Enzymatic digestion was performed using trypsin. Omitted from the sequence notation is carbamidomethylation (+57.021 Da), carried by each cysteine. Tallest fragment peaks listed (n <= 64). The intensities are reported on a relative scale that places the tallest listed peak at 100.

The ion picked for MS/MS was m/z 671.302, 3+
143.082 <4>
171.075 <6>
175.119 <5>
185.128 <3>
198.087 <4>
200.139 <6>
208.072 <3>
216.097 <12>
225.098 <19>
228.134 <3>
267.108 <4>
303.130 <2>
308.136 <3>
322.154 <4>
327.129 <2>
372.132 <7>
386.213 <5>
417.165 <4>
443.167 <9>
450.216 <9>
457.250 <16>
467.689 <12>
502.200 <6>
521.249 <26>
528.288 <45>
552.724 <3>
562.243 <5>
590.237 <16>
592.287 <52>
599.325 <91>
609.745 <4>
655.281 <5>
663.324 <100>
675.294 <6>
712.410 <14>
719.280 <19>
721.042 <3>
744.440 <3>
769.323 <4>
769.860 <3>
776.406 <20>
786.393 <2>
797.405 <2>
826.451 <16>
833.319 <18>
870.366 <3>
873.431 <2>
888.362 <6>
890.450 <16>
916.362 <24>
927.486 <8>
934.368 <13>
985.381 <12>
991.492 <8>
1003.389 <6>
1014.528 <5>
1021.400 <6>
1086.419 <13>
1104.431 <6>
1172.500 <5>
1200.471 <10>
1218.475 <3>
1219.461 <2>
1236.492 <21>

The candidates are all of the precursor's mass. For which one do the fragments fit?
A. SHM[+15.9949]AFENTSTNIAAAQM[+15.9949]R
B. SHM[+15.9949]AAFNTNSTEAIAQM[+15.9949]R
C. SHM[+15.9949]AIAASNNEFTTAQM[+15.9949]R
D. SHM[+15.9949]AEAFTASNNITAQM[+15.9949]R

A - SHM[+15.9949]AFENTSTNIAAAQM[+15.9949]R.

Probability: 0.99
Interpreted peaks: 663.324 y6 | 599.325 y6-CH4SO | 592.287 y5 | 528.288 y5-CH4SO | 521.249 y4 | 916.362 b8-H2O | 1236.492 b11 | 776.406 y7 | 225.098 b2 | 719.280 b6 | 833.319 b7 | 826.451 y8-CH4SO | 457.250 y4-CH4SO | 590.237 b5 | 890.450 y8 | 712.410 y7-CH4SO | 934.368 b8 | 467.689 b8++ | 216.097 int. NT | 443.167 b4 | 450.216 y3 | 991.492 y9 | 372.132 b3 | 1104.431 b10-H2O | 200.139 int. NI-CO | 1003.389 b9-H2O | 502.200 b9-H2O++ | 675.294 b12++ | 1021.400 b9 | 386.213 y3-CH4SO | 1172.500 b11-CH4SO | 175.119 y1 | 1014.528 y10-CH4SO | 562.243 a5 | 655.281 b6-CH4SO | 322.154 y2 | 769.323 b7-CH4SO | 609.745 b11-H2O++ | 198.087 int. NT-H2O | 143.082 int. AA | 417.165 b7++ | 185.128 int. IA | 552.724 b10-H2O++ | 228.134 int. NI | 1218.475 b11-H2O | 308.136 b3-CH4SO | 870.366 b8-CH4SO | 1219.461 b11-NH3 | 873.431 y8-NH3 | 303.130 int. NTS